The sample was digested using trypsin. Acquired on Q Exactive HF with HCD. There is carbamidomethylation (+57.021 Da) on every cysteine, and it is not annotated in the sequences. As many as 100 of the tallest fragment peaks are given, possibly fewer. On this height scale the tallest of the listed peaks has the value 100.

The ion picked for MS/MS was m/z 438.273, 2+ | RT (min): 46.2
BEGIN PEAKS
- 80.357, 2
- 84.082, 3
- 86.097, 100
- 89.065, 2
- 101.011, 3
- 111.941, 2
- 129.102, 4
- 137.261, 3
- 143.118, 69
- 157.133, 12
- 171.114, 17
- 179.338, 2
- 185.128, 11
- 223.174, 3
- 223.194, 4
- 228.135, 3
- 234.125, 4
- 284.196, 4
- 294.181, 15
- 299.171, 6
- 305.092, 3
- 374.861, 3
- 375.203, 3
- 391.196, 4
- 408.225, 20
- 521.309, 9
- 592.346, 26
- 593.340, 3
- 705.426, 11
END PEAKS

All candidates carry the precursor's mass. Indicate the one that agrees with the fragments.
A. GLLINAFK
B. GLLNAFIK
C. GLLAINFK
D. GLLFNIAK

C (GLLAINFK). In terms of matched b and y ions, the counts are 5 for A, 4 for B, 7 for C and 4 for D.

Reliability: 99%
Fragment assignments:
84.082: immonium K-NH3
86.097: immonium L/I
129.102: y1-H2O
143.118: a2
157.133: int(LA-CO)
171.114: b2
185.128: int(LA)
228.135: int(IN)
284.196: b3
294.181: y2
299.171: int(AIN)
375.203: int(INF)
391.196: y3-NH3
408.225: y3
521.309: y4
592.346: y5
705.426: y6